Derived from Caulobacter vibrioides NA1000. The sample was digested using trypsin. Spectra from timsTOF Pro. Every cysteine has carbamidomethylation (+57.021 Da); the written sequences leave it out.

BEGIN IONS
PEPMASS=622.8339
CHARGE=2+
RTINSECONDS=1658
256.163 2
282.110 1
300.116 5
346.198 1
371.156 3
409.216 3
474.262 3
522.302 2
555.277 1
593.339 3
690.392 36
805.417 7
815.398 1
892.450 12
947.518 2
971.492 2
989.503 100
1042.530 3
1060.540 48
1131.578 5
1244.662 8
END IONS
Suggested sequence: IAAPSDPALYAR
How sure: 99%
Monoisotopic mass: 1243.6561 Da
Mass error: -2.3 ppm
Explained intensity: 97%
Cleavages seen: 9 of 11
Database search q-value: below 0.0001
Protein: Inner membrane protein (CCNA_00072, A0A0H3C2N3)
Protein's organism: Caulobacter vibrioides
Peptide ends: one end was not made by the enzyme
Order not fixed by the main ion series: Y10-R12
Labelled peaks: [(409.216, "y3"), (522.302, "y4"), (593.339, "y5"), (690.392, "y6"), (805.417, "y7"), (892.450, "y8"), (989.503, "y9"), (1060.540, "y10"), (1131.578, "y11"), (256.163, "b3"), (555.277, "b6"), (971.492, "y9-18"), (1042.530, "y10-18"), (1244.662, "parent"), (282.110, "internal-PSD-18"), (300.116, "internal-PSD"), (371.156, "internal-APSD")]